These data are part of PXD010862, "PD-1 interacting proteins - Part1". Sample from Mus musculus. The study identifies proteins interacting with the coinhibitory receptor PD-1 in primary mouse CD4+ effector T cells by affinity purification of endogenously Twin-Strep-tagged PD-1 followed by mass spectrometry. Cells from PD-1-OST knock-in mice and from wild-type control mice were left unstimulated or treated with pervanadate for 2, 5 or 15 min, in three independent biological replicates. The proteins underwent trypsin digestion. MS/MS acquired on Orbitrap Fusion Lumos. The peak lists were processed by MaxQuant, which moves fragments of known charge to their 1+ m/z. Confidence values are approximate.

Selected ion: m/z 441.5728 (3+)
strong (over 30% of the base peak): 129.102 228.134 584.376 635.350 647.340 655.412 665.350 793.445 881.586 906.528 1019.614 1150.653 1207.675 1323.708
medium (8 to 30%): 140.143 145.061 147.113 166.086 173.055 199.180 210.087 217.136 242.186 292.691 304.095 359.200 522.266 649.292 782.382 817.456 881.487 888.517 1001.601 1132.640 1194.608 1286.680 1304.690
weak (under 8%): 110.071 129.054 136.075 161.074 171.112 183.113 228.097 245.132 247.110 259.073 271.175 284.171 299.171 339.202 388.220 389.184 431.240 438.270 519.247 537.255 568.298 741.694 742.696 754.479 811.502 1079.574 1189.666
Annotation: 110.071 -> imm(H), 129.102 -> y1-H2O, 145.061 -> a2, 147.113 -> y1, 173.055 -> b2, 284.171 -> y2, 304.095 -> b3, 431.240 -> y3, 519.247 -> int PHFH, 568.298 -> y4, 665.350 -> y5, 793.445 -> y6, 906.528 -> y7, 1019.614 -> y8, 1150.653 -> y9, 1207.675 -> y10
Ranking:
#1 N[Deamidated]GMILKPHFHK (prob. 95%)
Elemental formula: C61H95N17O14S; Precursor error: +0.0 ppm; Explained intensity: 38%; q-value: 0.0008; Protein match: Large ribosomal subunit protein eL13 (Rpl13, P47963); Position in protein: 6-16